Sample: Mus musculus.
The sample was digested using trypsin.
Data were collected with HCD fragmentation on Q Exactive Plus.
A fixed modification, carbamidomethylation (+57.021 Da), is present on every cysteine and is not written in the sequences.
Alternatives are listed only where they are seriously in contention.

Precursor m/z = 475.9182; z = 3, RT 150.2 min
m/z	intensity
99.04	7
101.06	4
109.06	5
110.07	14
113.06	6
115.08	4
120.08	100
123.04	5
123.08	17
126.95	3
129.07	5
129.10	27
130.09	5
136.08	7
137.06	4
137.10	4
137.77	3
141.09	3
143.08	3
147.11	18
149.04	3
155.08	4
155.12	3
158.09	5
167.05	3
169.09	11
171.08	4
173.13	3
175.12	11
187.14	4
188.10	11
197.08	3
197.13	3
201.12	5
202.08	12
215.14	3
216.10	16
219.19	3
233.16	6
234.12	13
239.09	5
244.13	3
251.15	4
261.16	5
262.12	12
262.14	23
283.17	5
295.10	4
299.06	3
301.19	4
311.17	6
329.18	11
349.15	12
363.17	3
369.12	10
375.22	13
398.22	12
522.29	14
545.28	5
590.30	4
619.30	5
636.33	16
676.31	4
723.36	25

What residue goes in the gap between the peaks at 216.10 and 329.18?
The gap comes to 113.08. The residue that fits is leucine or isoleucine (L/I), residue mass 113.08.

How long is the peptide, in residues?
Residues: 12.

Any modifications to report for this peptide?
No, nothing to report.

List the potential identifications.
NTLFNLSNFLDK 99%

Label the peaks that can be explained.
imm F 120.08
y1-H2O 129.10
y1-NH3 130.09
y1 147.11
int. LS-CO 173.13
a2 188.10
int. LS 201.12
int. SN 202.08
b2 216.10
int. LF-CO 233.16
int. FN-CO 234.12
y2-H2O 244.13
int. LF 261.16
int. FN 262.12
y2 262.14
a3 301.19
b3-H2O 311.17
b3 329.18
int. SNF 349.15
y3 375.22
y4 522.29
b5 590.30
y5-NH3 619.30
y5 636.33
y6 723.36